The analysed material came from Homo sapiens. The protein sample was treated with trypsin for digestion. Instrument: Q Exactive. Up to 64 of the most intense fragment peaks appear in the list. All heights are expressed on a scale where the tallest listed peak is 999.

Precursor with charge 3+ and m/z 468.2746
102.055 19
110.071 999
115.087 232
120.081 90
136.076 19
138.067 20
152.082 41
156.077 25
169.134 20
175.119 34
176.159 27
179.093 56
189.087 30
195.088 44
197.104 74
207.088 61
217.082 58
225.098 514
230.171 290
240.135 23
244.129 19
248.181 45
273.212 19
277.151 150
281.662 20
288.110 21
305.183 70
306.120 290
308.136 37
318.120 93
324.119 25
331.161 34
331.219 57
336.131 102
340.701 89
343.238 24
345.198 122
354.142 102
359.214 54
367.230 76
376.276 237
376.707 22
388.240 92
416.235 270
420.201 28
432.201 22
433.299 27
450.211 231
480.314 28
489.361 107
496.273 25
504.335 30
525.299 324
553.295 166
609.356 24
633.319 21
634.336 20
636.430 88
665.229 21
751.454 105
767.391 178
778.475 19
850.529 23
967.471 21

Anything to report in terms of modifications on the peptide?
Yes. What should be reported: a TMT 6/10/11-plex tag on the N-terminus and a TMT 6/10/11-plex tag on K8.

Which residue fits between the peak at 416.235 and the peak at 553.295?
A residue mass of 137.059, that of histidine (H), matches the observed gap of 137.060.

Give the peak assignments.
y1 +K(tmt) = 376.276 | y2 +L = 489.361 | y3 +F = 636.430 | y4 +D = 751.454 | y5 +V = 850.529 | b1 +(tmt)-D = 345.198 | b2 +A = 416.235 | b3 +H = 553.295 | b3++ = 277.151 | b5 +VD = 767.391 | y4-H2O++ = 367.230 | a2 = 388.240 | a3 = 525.299 | Imm-H = 110.071 | Imm-F = 120.081 | intact tag = 230.171

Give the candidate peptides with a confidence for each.
(tmt)-DAHVDFLK(tmt) [99%]

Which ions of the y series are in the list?
y1, y2, y3, y4 and y5.

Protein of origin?
Integrator complex subunit 13 (INTS13, Q9NVM9), residues 288 to 295.

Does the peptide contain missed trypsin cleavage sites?
None present.

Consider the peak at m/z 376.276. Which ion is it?
The annotation at m/z 376.276 is y1, which stands for the last residue (K), charge 1+.